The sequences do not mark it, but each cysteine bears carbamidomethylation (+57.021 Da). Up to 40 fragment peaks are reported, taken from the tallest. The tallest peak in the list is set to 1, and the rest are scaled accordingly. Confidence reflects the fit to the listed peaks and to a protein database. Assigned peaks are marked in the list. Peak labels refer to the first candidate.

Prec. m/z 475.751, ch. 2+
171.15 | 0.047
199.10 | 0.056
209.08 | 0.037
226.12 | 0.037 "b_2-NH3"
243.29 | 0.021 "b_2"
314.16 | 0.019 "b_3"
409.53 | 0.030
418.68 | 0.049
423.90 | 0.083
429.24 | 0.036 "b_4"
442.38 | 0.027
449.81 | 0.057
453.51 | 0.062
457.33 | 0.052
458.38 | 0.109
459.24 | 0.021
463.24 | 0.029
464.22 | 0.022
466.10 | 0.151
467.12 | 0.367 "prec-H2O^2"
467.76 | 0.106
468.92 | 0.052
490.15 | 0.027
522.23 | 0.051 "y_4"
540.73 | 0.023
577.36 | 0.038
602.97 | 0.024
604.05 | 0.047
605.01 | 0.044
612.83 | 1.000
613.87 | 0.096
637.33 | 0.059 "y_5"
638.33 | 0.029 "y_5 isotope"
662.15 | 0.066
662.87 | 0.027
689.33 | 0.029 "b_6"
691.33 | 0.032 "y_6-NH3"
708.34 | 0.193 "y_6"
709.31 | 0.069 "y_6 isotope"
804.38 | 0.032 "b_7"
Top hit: NKADFLDK [confident]
Modified residues: none
Matched intensity: 29%
Bonds covered: 5 of 7
Measured neutral mass: 949.487 Da
Order not fixed by the main ion series: N1-K2, F5-L6

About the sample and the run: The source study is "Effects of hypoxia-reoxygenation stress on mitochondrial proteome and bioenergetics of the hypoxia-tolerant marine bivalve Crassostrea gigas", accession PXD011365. Sample source (organism): Magallana gigas. Experimental condition: material: gill mitochondria; extract: phosphoprotein-enriched mitochondrial proteins. Peptides were produced with trypsin as the protease. The fragment scans are low resolution (about ±0.5 m/z).